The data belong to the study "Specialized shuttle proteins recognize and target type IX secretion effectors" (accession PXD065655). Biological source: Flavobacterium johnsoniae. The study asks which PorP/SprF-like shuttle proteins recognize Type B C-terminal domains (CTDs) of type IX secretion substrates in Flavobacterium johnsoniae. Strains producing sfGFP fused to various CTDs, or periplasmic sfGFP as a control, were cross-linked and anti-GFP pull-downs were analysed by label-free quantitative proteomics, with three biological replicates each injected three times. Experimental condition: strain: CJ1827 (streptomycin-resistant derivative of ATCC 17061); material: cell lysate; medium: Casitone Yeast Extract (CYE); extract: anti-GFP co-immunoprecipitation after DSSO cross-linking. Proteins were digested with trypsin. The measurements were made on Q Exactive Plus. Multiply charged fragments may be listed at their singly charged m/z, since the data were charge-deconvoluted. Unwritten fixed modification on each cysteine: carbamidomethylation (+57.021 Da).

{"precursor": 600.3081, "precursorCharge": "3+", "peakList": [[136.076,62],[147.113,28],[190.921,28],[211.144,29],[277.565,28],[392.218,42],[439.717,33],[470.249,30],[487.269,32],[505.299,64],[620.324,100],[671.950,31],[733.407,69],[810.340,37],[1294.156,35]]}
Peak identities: 147.113 is y1 +K, 392.218 is y4 +GST, 505.299 is y5 +I, 620.324 is y6 +D, 733.407 is y7 +L, 211.144 is b2 +LP, 136.076 is immonium Y
Rank 1: LPDDYSYVILDIGSTK
Chance of being right: 0.90
Chemical formula: C82H127N17O28; Calculated monoisotopic mass: 1797.9036 Da; Precursor mass error: -0.7 ppm; Explained intensity: 61%; Backbone bonds with an ion: 6 of 15; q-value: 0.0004; Species: Flavobacterium johnsoniae; Observed mass: 1797.902 Da; Residues whose order the peaks leave open: L1-P2, D3-I9, G13-T15